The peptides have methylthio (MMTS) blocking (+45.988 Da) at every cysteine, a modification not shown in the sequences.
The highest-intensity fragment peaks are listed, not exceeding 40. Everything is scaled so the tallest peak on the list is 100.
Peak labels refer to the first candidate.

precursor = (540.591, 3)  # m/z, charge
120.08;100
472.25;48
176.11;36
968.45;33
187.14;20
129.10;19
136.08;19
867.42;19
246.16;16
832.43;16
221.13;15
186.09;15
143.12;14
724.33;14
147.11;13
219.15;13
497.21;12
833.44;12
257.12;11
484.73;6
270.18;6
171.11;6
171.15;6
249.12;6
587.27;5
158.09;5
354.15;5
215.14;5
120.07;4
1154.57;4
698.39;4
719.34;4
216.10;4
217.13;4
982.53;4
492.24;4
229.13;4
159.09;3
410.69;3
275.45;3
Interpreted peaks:
| m/z | ion |
|---|---|
| 120.08 | imm(F) |
| 158.09 | y1-NH3 |
| 186.09 | internal NA |
| 216.10 | internal TN |
| 221.13 | a2 |
| 229.13 | y2-NH3 |
| 246.16 | y2 |
| 249.12 | b2 |
| 257.12 | internal NAA |
| 472.25 | y4 |
| 484.73 | y8(2+) |
| 497.21 | internal PFHD |
| 724.33 | y6 |
| 968.45 | y8 |
Sequence: FTNAAFPFHDPEAR (0.90)
Modifications: none
Elemental formula: C75H102N20O21
Calculated mass: 1618.7528 Da
Intensity explained: 54%
Cleavages seen: 5 of 13
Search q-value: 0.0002
From protein: Proteasome component ECM29 (ECM29, P38737)
Order taken from the database: F1-T2, N3-F6, P7-F8, H9-D10, P11-E12, A13-R14

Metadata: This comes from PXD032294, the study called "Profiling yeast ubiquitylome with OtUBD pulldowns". Taxon: Saccharomyces cerevisiae. Experimental condition: material: whole cell lysate, affinity pulldown eluate; medium: YPD; time: mid-exponential phase. Peptides were produced with trypsin as the protease. The instrument used was Q Exactive.